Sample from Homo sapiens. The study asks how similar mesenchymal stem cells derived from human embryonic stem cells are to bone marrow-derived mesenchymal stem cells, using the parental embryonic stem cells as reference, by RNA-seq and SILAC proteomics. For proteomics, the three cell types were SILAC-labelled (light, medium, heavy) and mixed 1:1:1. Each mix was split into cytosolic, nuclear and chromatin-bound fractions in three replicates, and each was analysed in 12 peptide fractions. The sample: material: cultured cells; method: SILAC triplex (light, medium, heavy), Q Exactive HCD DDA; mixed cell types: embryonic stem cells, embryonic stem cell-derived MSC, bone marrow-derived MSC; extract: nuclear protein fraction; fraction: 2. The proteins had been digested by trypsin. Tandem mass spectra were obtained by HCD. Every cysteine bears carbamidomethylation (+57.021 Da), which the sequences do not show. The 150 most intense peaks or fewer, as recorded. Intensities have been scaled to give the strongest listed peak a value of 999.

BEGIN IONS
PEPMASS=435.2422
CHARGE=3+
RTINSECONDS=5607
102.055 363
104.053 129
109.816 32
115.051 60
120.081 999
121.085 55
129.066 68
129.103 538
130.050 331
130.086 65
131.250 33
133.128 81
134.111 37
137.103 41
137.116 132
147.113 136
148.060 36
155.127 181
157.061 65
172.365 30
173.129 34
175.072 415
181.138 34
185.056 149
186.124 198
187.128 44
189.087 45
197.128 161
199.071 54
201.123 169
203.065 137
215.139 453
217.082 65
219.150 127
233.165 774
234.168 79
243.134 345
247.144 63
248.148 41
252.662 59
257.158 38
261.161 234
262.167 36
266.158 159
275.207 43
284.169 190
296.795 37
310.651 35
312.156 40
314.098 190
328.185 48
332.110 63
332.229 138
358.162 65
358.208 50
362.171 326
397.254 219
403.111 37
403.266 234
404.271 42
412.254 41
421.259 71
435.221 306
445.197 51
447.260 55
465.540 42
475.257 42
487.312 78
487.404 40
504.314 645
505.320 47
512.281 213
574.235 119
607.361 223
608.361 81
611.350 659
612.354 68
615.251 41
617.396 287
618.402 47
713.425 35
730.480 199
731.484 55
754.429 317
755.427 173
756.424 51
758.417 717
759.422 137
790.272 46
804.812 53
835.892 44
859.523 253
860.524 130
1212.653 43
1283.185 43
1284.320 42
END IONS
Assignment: DSEIELLTAGKK (confidence 99%)
Modified residues: none | Molecular formula: C56H98N14O21 | Monoisotopic mass: 1302.7031 Da | Matched intensity: 31% | Backbone bonds with an ion: 10 of 11 | Source protein: Midasin (MDN1, Q9NU22) | Position in protein: 1503-1514 | Order taken from the database: D1-S2
Matched peaks:
102.055,immonium E
129.103,y1-H2O
130.086,y1-NH3
147.113,y1
175.072,a2
185.056,b2-H2O
203.065,b2
252.662,y5^2
275.207,y2
314.098,b3-H2O
332.110,b3
332.229,y3
358.208,internal TAGK
403.266,y4
404.271,y4+i
421.259,y8-H2O^2
445.197,b4
504.314,y5
505.320,y5+i
574.235,b5
617.396,y6
618.402,y6+i
730.480,y7
731.484,y7+i
859.523,y8
860.524,y8+i